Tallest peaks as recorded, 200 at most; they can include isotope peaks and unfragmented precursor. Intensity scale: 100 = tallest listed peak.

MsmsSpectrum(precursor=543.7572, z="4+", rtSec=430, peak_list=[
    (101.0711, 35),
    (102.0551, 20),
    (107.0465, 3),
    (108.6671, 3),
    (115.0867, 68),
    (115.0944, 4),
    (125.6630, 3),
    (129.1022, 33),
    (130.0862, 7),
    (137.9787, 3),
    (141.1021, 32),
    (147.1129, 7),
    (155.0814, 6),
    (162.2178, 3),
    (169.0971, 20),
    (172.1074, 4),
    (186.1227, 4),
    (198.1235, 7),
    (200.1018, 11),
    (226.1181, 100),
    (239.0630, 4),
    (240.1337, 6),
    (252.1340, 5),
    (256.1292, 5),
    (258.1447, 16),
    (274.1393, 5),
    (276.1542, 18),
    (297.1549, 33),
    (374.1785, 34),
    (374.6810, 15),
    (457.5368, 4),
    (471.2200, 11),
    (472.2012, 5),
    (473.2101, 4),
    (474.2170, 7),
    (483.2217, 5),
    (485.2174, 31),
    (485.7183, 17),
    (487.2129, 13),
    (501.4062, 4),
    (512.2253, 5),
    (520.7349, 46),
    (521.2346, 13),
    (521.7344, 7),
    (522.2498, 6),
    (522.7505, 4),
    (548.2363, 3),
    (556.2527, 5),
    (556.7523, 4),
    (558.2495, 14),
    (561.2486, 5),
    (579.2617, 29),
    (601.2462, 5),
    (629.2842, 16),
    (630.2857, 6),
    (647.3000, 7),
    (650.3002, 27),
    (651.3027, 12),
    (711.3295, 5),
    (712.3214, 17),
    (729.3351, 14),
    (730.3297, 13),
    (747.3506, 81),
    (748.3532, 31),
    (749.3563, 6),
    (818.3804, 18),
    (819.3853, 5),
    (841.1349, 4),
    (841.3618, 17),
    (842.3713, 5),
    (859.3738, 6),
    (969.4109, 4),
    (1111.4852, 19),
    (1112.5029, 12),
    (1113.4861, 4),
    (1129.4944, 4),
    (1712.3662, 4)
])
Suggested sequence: KGEGDAATEQAAPQAPASSEEK
Probability correct: 99%
PTMs: none; Chemical formula: C88H142N26O38; Matched intensity: 82%; Protein: Neuromodulin (GAP43, P17677); Measured neutral mass: 2171.000 Da
Identified fragments: 147.11 y1 +K | 276.15 y2 +E | 579.26 y5 +SSE | 650.30 y6 +A | 747.35 y7 +P | 374.18 y7++ | 818.38 y8 +A | 522.25 y10++ +PQ | 186.12 b2 +KG | 487.21 b5 +EGD | 558.25 b6 +A | 629.28 b7 +A | 730.33 b8 +T | 859.37 b9 +E | 1129.49 b12 +QAA | 129.10 y1-H2O | 130.09 y1-NH3 | 258.14 y2-H2O | 474.22 y4-H2O | 561.25 y5-H2O | 729.34 y7-H2O | 169.10 b2-NH3 | 297.15 b3-H2O | 712.32 b8-H2O | 841.36 b9-H2O | 969.41 b10-H2O | 485.22 b10-H2O++ | 520.73 b11-H2O++ | 1111.49 b12-H2O | 1112.50 b12-NH3 | 556.25 b12-H2O++ | 172.11 int QA-CO | 198.12 int PQ-CO | 200.10 int QA | 226.12 int PQ | 240.13 int AAP | 256.13 int PAS | 472.20 int PASSE | 601.25 int PASSEE | 101.07 Imm-Q | 102.06 Imm-E | 374.68 y7++ isotope | 485.72 b10-H2O++ isotope | 521.23 b11-H2O++ isotope | 521.73 b11-H2O++ 2nd isotope | 522.75 y10++ isotope | 556.75 b12-H2O++ isotope | 630.29 b7 isotope | 651.30 y6 isotope | 748.35 y7 isotope | 749.36 y7 2nd isotope | 819.39 y8 isotope | 842.37 b9-H2O isotope

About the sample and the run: Sample organism: Homo sapiens. Sample details: run type: fraction series; material: post-mortem brain tissue; clinical group: dementia; fraction: ERLIC fraction 14. Digest: trypsin. How were the ions fragmented? By HCD.